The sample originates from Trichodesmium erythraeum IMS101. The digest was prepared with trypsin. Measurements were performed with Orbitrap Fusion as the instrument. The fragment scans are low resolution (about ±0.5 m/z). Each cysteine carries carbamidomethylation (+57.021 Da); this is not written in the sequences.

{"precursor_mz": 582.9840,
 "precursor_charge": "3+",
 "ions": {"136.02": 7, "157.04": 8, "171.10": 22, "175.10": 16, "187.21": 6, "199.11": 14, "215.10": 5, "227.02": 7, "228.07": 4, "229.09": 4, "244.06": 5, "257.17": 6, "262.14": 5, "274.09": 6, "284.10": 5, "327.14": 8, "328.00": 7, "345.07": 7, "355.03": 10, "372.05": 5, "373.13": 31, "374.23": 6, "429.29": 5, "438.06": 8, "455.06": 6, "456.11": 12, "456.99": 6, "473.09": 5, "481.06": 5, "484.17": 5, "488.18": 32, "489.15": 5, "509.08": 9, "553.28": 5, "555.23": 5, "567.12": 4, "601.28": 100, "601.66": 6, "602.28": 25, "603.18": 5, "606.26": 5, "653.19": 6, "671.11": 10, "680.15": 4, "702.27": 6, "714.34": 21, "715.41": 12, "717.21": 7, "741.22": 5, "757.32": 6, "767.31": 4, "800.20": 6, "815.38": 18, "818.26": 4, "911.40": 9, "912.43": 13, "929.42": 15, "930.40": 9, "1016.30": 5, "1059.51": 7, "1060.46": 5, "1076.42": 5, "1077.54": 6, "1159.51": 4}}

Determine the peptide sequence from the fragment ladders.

For precursor m/z 582.9840 and charge 3+: neutral mass 1745.930 Da.

Reading from the C-terminal end, the y series starts at water plus a proton (19.018):
y1 175.10: +156.08 = R
y2 274.09: +98.99 = V
y3 373.13: +99.04 = V
y4 488.18: +115.05 = D
y5 601.28: +113.10 = L/I
y6 714.34: +113.06 = L/I
y7 815.38: +101.04 = T
y8 929.42: +114.04 = N
y9 1076.42: +147.00 = F
Mass difference, last y ion to MH+: 670.52 = a gap that this step does not resolve

For the b series, read from the N-terminus and start from a proton (1.007):
b2 199.11: +198.10 = a gap that could be P + T, or V + V
b3 327.14: +128.03 = K/Q
b ion 671.11: +343.97 = a gap that this step does not resolve
b ion 818.26: +147.15 = F

Putting the steps together: [198.10](K/Q)[343.97]FNTLLDVVR. This is not a full sequence. I and L are not distinguished.

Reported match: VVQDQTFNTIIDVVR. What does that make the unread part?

198.10 = VV (calculated 198.137)
343.97 = DQT (calculated 344.133)
Calculated mass 1745.931 Da; observed 1745.930 Da.

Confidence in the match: very strong
Fragment annotation: y(1) (175.10); y(2) (274.09); y(3) (373.13); y(4) (488.18); y(5) (601.28); y(6) (714.34); y(7) (815.38); y(8) (929.42); y(9) (1076.42); b(2) (199.11); b(3) (327.14); b(6) (671.11); b(7) (818.26); y(1)-H2O (157.04); y(8)-H2O (911.40); y(8)-NH3 (912.43); y(8)-H2O²⁺ (456.11); y(9)-NH3 (1059.51); y(10)-H2O (1159.51); a(2) (171.10); y(3) 13C (374.23); y(4) 13C (489.15); y(6) 13C (715.41); y(8) 13C (930.40); y(9)-NH3 13C (1060.46)